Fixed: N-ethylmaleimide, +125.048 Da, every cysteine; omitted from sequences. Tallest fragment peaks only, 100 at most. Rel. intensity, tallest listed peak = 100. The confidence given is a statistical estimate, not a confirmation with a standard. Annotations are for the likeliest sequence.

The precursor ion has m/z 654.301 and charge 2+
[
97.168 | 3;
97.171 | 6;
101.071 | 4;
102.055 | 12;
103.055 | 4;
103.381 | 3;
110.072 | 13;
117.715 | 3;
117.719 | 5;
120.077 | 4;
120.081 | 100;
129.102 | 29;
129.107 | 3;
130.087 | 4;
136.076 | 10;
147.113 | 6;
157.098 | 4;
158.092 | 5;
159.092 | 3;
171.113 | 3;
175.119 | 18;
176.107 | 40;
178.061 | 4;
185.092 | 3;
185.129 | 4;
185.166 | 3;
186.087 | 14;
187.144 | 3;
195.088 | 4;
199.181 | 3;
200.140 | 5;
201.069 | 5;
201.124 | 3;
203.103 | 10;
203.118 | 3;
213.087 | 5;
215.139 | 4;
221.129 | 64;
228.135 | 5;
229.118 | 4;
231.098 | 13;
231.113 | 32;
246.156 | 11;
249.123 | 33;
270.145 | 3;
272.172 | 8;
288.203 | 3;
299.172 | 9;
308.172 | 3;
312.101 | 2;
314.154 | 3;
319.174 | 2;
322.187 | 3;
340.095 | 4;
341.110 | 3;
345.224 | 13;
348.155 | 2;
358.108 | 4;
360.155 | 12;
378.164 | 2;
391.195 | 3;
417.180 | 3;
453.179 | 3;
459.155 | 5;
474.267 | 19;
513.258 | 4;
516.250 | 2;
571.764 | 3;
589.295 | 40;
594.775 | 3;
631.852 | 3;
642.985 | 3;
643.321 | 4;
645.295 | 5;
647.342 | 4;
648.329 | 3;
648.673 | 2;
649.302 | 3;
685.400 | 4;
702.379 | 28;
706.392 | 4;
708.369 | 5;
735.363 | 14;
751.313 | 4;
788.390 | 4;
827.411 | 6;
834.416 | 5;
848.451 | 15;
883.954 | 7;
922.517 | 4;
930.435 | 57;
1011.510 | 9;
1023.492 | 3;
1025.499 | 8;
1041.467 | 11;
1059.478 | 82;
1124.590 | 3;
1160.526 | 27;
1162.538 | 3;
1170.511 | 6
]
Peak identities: [(102.06, "imm(E)"), (120.08, "imm(F)"), (158.09, "y1-NH3"), (171.11, "internal VA"), (175.12, "y1"), (201.12, "internal LD-CO"), (203.10, "internal TE-CO"), (213.09, "internal TE-H2O"), (221.13, "a2"), (229.12, "internal LD"), (231.10, "internal TE"), (231.11, "b2-H2O"), (246.16, "y2"), (249.12, "b2"), (340.10, "internal EC-H2O"), (345.22, "y3"), (358.11, "internal EC"), (360.16, "b3-H2O"), (378.16, "b3"), (459.16, "internal TEC"), (474.27, "y4"), (571.76, "y9-H2O 2+"), (589.30, "y5"), (645.30, "parent-H2O 2+"), (702.38, "y6"), (930.44, "y7"), (1041.47, "y8-H2O"), (1059.48, "y8"), (1160.53, "y9")]
Proposed peptide: FTECLDEVAR [99%]
Mods: only the fixed ones; Molecular formula: C56H86N14O20S; Share of listed intensity explained: 62%; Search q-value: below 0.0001; Residues whose order the peaks leave open: none

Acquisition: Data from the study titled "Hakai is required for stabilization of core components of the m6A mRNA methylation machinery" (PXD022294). Derived from Drosophila melanogaster. Sample conditions: strain: S2R+; material: cells; genotype: control knockdown (lacZ dsRNA). Protease: trypsin. Fragmentation was carried out by HCD, with Q Exactive Plus as the instrument.